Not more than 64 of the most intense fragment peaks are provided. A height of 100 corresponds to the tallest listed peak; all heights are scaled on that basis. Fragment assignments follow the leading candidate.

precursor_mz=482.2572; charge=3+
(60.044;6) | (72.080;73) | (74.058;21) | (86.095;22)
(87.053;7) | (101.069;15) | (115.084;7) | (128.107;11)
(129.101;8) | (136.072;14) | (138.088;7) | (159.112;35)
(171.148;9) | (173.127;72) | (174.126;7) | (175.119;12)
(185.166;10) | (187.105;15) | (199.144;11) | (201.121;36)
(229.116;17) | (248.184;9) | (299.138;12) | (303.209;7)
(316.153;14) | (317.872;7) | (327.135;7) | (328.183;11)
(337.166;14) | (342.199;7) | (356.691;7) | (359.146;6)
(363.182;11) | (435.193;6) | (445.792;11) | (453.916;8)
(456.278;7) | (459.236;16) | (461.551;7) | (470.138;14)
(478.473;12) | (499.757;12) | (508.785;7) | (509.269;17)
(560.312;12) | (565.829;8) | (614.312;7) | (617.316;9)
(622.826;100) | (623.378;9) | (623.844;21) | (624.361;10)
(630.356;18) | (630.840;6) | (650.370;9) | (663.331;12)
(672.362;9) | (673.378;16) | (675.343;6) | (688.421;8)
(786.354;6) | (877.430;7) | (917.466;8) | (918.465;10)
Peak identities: nothing assigned
Shortlist: no reliable match
Observed mass: 1443.750 Da

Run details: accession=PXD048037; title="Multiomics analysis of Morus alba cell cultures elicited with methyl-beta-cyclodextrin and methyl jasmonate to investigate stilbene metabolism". Origin (species): Morus alba. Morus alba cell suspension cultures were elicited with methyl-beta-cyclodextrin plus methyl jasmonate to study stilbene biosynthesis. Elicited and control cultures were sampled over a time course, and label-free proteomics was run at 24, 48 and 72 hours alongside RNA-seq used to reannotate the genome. Digested with trypsin. MS instrument: 6550 iFunnel Q-TOF LC/MS | fragmentation: CID.